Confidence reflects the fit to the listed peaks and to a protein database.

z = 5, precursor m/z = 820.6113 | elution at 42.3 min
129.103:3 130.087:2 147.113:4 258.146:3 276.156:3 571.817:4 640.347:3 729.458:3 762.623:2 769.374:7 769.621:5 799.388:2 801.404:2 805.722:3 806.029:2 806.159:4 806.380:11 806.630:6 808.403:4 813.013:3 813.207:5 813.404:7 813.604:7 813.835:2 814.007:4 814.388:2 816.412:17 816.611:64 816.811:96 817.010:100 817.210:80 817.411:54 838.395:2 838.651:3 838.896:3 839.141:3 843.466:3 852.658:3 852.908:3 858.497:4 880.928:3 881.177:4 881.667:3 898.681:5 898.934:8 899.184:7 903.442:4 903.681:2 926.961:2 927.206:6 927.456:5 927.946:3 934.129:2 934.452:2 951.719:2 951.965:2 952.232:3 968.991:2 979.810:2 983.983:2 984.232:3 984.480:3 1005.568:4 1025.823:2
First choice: [Acetyl]-QPVGRFFGTQWAEIYRNHFWKEHHFEGIALVEK - toss-up
Observed mass: 4098.020 Da
Marked peaks:
129.10	y1-H2O
130.09	y1-NH3
147.11	y1
258.15	y2-H2O
276.16	y2
571.82	y10++
640.35	y11++
729.46	y7
817.21	prec-NH3^5
817.41	prec-NH3^5 13C
858.50	y8
903.44	b15-NH3++
1005.57	y9

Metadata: Organism of origin: Homo sapiens. Enzyme: trypsin. Peptide fragmentation: HCD.